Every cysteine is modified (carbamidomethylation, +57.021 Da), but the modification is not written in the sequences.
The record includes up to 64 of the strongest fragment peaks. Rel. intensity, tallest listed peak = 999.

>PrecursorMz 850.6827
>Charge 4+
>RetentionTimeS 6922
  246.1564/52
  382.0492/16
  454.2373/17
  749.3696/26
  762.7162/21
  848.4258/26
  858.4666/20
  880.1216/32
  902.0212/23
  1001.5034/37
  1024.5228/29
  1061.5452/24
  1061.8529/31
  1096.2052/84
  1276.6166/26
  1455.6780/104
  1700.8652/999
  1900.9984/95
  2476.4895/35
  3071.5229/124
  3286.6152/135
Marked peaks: y7 749.37, y8 848.43, y15^2 858.47, y17 1901.00, y23^3 880.12, y27 3071.52, y27^3 1024.52, y29 3286.62, y29^3 1096.21, b22^2 1276.62
Best candidate: LSQAFQSHLEETQGQIERIDQIVESESGIK
Confidence: 60%
Alternatives: other [40%]

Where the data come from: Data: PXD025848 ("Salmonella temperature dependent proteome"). This one is from Salmonella enterica subsp. enterica serovar Typhimurium str. 14028S. Recorded for this sample: strain: 14028s (NCTC 12023); genotype: wild type; material: whole cell lysate; treatment: growth temperature 20 °C; medium: LB medium. Digestion of the proteins employed trypsin. Instrument for these spectra: Q Exactive.